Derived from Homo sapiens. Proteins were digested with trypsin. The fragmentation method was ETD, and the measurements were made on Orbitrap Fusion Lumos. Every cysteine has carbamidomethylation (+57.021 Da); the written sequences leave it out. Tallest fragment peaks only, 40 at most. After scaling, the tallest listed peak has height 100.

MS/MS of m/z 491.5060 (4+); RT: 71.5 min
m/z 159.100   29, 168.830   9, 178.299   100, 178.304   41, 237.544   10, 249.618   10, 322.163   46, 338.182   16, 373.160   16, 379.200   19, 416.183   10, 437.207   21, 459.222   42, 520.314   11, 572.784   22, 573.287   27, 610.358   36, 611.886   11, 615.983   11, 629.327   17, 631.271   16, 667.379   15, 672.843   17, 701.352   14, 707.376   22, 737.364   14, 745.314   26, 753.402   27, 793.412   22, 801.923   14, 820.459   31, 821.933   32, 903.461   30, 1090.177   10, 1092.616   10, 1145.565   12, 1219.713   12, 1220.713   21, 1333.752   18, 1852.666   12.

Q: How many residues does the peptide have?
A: Residue count: 18.

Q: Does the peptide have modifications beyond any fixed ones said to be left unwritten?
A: Yes: oxidation on M3.

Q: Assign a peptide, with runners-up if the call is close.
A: TLM(ox)ALGSLAVTKNDGHYR
P(correct): 99%

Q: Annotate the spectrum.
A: {"322.163": "z2", "459.222": "z3", "610.358": "c12^2", "821.933": "c16^2", "820.459": "c8", "903.461": "c17^2", "159.100": "z1", "573.287": "z10^2 M+1", "753.402": "c15^2", "745.314": "z6", "572.784": "z10^2", "793.412": "z15^2", "707.376": "c7", "437.207": "z7^2", "379.200": "c3", "1333.752": "c13", "629.327": "z11^2", "672.843": "z12^2", "338.182": "y2", "373.160": "z6^2", "631.271": "z5", "667.379": "c13^2", "701.352": "z13^2", "1145.565": "z10+H", "1219.713": "c12", "615.983": "z17^3"}

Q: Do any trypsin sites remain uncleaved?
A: missed=1; after K12.

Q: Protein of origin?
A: Transgelin (TAGLN, Q01995), residues 129 to 146.